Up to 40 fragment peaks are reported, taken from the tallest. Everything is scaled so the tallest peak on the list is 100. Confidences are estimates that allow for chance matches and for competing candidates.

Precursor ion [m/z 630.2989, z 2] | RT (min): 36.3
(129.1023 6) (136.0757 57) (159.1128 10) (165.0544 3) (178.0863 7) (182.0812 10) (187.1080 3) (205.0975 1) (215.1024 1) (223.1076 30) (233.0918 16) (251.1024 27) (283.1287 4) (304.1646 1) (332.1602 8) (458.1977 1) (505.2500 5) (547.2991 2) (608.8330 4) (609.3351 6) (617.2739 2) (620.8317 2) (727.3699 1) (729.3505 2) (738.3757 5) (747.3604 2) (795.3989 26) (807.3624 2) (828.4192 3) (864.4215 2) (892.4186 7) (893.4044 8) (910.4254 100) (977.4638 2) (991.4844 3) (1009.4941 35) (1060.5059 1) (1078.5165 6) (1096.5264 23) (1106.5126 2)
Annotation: 182.0812 y1+ +Y | 283.1287 y2+ +T | 609.3351 y5+ +RLG | 738.3757 y6+ +E | 795.3989 y7+ +G | 910.4254 y8+ +N[Deamidated] | 1009.4941 y9+ +V | 505.2500 y9++ | 1096.5264 y10+ +S | 251.1024 b2+ +YS | 807.3624 b7+ | 977.4638 b9+ +LG | 1078.5165 b10+ +T | 892.4186 y8-H2O+ | 893.4044 y8-NH3+ | 991.4844 y9-H2O+ | 233.0918 b2-H2O+ | 332.1602 b3-H2O+ | 1060.5059 b10-H2O+ | 223.1076 a2+ | 159.1128 int. SV-CO | 187.1080 int. SV | 215.1024 int. VN[Deamidated] | 458.1977 int. N[Deamidated]GER | 136.0757 immonium Y
Suggested sequence: YSVN[Deamidated]GERLGTY
Match confidence: 99%
Modified residues: deamidation on N4
Chemical formula: C55H82N14O20
Matched intensity: 91%
Bond coverage: 9 of 10
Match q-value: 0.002
Precursor neutral mass: 1258.583 Da

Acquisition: Biological source: Homo sapiens. The digestion used chymotrypsin. Spectra were acquired by HCD fragmentation; the instrument was Q Exactive.